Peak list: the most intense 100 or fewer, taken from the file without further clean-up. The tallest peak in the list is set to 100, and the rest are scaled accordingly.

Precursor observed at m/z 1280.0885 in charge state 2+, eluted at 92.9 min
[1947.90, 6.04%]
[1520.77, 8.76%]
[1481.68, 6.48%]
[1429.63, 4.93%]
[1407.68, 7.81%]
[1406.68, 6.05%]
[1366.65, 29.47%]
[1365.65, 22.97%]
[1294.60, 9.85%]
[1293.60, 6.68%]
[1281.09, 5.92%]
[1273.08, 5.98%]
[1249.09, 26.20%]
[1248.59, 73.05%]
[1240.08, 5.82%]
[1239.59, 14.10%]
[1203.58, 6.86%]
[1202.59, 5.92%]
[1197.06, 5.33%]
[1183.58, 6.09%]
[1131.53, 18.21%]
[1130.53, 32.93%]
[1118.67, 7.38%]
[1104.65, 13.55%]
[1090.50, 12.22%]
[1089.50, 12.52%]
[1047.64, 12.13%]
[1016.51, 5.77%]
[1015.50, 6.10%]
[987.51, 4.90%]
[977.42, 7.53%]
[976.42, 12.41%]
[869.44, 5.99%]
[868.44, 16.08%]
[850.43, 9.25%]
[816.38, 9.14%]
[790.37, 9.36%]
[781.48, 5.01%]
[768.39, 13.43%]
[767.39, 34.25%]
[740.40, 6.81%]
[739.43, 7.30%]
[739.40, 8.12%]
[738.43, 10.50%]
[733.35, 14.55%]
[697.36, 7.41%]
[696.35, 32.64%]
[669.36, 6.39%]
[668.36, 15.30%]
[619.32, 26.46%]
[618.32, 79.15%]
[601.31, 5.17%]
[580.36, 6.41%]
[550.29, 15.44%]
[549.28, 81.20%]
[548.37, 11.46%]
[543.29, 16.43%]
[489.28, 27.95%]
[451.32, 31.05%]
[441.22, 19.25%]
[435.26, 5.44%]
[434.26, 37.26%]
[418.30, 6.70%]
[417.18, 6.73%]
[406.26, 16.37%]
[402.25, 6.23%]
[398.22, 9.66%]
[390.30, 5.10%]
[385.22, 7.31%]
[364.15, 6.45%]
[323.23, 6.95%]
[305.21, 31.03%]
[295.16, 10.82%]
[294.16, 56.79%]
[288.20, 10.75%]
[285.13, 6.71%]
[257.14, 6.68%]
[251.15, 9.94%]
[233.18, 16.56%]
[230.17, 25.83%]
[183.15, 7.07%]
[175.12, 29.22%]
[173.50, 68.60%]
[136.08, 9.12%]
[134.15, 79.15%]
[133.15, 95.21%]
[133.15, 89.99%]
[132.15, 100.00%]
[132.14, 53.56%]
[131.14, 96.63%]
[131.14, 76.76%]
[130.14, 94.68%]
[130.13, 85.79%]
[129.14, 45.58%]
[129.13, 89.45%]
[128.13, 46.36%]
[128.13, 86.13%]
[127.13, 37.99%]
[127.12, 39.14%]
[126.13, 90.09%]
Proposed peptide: [TMTpro]-EDFATFDYILC[Carbamidomethyl]M[Oxidation]DESNLR (0.99)
Precursor error: -0.2 ppm
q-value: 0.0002
Neutral mass: 2558.162 Da
Marked peaks: 132.15 reporter, 131.14 reporter, 133.15 reporter, 130.14 reporter, 126.13 reporter, 133.15 reporter, 129.13 reporter, 128.13 reporter, 130.13 reporter, 549.28 b2, 134.15 reporter, 618.32 y5, 131.14 reporter, 132.14 reporter, 128.13 reporter, 129.14 reporter, 127.12 reporter, 127.13 reporter, 434.26 b1, 767.39 b4, 1130.53 b7, 696.35 b3, 305.21 whole tag, 1366.65 y11-CH4SO M+1, 175.12 y1, 489.28 y4, 619.32 y5 M+1, 1365.65 y11-CH4SO, 1131.53 b7 M+1, 406.26 a1, 868.44 b5, 550.29 b2 M+1, 668.36 a3, 733.35 y6, 768.39 b4 M+1, 1089.50 y9-CH4SO, 976.42 y8-CH4SO, 1090.50 y9-CH4SO M+1, 288.20 y2, 1294.60 b8 M+1, 850.43 b5-H2O, 816.38 y7-CH4SO, 136.08 Imm-Y, 739.40 a4, 1407.68 b9 M+1, 977.42 y8-CH4SO M+1, 697.36 b3 M+1, 385.22 y3-NH3, 1203.58 y10-CH4SO M+1, 740.40 a4 M+1, 1293.60 b8, 364.15 int. TFD, 669.36 a3 M+1, 402.25 y3, 1015.50 b6, 1406.68 b9, 869.44 b5 M+1, 1202.59 y10-CH4SO, 1016.51 b6 M+1, 435.26 b1 M+1, 987.51 a6

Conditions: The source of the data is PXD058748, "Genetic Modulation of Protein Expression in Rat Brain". Taxonomy: Rattus norvegicus. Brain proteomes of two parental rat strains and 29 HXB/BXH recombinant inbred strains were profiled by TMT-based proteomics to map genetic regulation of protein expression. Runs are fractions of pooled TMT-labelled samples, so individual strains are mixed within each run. Experimental condition: material: whole brain. Digestion: trypsin. Setup: Orbitrap Fusion, HCD.